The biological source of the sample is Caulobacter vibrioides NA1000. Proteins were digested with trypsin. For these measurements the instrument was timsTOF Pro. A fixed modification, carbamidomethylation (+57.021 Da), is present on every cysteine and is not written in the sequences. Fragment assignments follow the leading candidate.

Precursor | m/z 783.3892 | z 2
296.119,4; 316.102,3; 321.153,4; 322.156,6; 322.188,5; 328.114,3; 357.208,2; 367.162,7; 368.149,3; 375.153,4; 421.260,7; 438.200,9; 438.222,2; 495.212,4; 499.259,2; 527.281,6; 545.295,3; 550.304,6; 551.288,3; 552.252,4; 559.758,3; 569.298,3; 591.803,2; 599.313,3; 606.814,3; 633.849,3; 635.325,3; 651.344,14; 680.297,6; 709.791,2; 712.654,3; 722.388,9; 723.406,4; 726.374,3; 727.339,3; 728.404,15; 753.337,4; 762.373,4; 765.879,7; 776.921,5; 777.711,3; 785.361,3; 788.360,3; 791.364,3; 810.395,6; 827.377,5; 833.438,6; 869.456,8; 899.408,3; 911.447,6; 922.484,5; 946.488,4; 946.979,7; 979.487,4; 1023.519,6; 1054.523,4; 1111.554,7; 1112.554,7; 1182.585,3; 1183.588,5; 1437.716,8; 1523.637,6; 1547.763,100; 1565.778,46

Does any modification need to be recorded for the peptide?
No reportable modification.

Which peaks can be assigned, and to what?
322.188	y2 +FR
421.260	y3 +V
550.304	y4 +E
651.344	y5 +T
722.388	y6 +A
869.456	y7 +F
499.259	y8^2 +Q
1054.523	y9 +G
1111.554	y10 +G
1182.585	y11 +A
591.803	y11^2
1437.716	y14 +PSA
979.487	y8-H2O
296.119	b3-NH3
367.162	b4-NH3
438.200	b5-NH3
495.212	b6-NH3
552.252	b7-NH3
680.297	b8-NH3
827.377	b9-NH3
1565.778	precursor
1112.554	y10 isotope

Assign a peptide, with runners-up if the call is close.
{"QPSAAGGQFATEVFR": "99%"}